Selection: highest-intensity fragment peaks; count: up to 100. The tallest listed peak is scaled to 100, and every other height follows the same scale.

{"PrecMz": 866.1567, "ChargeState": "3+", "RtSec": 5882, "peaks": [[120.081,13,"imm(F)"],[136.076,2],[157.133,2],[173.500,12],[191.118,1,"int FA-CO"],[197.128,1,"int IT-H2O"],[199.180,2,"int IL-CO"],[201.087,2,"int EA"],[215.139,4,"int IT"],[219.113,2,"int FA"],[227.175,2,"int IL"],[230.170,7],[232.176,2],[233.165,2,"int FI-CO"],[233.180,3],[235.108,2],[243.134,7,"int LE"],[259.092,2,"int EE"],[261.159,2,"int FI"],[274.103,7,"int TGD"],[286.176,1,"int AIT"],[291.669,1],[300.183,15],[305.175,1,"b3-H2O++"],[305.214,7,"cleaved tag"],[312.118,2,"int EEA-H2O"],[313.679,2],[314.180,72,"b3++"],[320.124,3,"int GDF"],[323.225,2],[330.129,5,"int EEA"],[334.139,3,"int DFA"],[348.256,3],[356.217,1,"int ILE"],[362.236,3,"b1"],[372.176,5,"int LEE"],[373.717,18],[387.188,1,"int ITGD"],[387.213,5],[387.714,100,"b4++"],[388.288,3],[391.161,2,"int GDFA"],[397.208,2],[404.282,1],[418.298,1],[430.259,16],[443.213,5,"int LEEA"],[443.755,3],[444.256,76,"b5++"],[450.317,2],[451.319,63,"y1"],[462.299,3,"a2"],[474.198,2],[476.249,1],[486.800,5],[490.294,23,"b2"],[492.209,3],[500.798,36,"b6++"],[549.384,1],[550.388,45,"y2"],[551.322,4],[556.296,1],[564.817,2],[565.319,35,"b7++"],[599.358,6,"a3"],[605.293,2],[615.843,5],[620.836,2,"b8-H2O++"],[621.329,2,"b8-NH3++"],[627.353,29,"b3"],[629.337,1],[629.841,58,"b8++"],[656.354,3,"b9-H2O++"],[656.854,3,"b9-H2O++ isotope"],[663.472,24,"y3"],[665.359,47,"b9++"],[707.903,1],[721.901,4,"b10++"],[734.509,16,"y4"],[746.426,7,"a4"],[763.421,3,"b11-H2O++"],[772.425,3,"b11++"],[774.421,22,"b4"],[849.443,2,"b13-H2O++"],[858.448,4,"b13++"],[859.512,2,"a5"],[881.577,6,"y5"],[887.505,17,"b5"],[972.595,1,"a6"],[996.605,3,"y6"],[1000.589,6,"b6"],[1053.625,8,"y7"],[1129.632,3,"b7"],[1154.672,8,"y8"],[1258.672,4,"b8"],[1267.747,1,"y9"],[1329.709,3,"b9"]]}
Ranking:
1) [TMTpro]-GQHFILEEAITGDFALVK[TMTpro] - firm
PTMs: a TMTpro tag on the N-terminus and a TMTpro tag on K18 | Elemental formula: C108[13C]14H192N24[15N]4O33 | Precursor error: -2.9 ppm | Share of listed intensity explained: 86% | From protein: Succinyl-CoA:3-ketoacid coenzyme A transferase 1, mitochondrial (Oxct1, B2GV06) | Protein's organism: Rattus norvegicus | Observed mass: 2595.448 Da | Residues the ladder does not order: none

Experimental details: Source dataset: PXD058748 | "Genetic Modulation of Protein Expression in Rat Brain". Taxon: Rattus norvegicus. Experimental condition: material: whole brain. The protein sample was treated with trypsin for digestion. Mass spectrometer Orbitrap Fusion, fragmentation HCD.